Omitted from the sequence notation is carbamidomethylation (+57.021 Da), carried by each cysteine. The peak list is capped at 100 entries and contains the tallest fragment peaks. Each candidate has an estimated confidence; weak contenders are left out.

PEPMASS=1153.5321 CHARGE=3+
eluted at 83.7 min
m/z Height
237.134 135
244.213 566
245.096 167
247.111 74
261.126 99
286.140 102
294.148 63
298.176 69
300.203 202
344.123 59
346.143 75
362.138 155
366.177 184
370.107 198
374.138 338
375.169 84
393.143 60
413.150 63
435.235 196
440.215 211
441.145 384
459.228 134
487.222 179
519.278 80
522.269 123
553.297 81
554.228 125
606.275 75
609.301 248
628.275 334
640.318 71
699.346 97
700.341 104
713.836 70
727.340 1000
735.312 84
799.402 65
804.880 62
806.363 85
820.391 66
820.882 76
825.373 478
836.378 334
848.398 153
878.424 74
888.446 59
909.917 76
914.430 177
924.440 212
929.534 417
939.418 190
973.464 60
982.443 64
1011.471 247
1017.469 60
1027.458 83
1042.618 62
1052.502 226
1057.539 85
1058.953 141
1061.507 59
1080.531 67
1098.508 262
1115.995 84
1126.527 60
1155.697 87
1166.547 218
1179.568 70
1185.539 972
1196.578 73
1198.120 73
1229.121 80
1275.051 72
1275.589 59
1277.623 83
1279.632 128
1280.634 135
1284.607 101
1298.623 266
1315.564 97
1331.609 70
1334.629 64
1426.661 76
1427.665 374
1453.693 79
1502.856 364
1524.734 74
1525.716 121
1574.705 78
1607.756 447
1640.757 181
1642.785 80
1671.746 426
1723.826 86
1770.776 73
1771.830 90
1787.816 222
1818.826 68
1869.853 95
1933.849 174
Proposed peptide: VHEFDVPDINIM[+15.9949]VDFPM[+15.9949]EISSSVSESSPYR, confident
Mods: oxidation on M12 and oxidation on M17; Elemental formula: C151H228N36O53S2; Precursor error: +1.5 ppm; Backbone bonds with an ion: 23 of 29; Measured neutral mass: 3457.574 Da
Annotated peaks: b2 (237.13), int PM[+15.9949] (245.10), int M[+15.9949]V (247.11), int IM[+15.9949] (261.13), int M[+15.9949]VD (362.14), b3 (366.18), int PM[+15.9949]E (374.14), int NIM[+15.9949] (375.17), y3 (435.24), int PDIN (440.22), int PM[+15.9949]EI (487.22), y4 (522.27), int PDINI (553.30), y5 (609.30), b5 (628.28), b11^2 (640.32), a6 (699.35), b12^2 (713.84), b6 (727.34), b14^2 (820.88), y7 (825.37), y15^2 (836.38), y16^2 (909.92), y8 (924.44), b8 (939.42), y9 (1011.47), b9 (1052.50), y10 (1098.51), b10 (1166.55), y11 (1185.54), b11 (1279.63), b11 13C (1280.63), y12 (1298.62), b12 (1426.66), y13 (1427.67), y14 (1574.71), y15-CH4SO (1607.76), b14 (1640.76), y15 (1671.75), b15-CH4SO (1723.83), b15 (1787.82), y16 (1818.83), y17-CH4SO (1869.85), y17 (1933.85)

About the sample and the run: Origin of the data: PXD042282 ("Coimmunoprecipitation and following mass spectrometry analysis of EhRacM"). Source species: Entamoeba histolytica HM-1:IMSS. Conditions of this sample: strain: HM-1:IMSS; material: trophozoites; genotype: empty vector (pEhEx-HA mock); treatment: DSP crosslinking; medium: BIS medium; extract: anti-HA co-immunoprecipitation eluate. Enzyme used for proteolysis: trypsin. These spectra were measured on Orbitrap Fusion Lumos.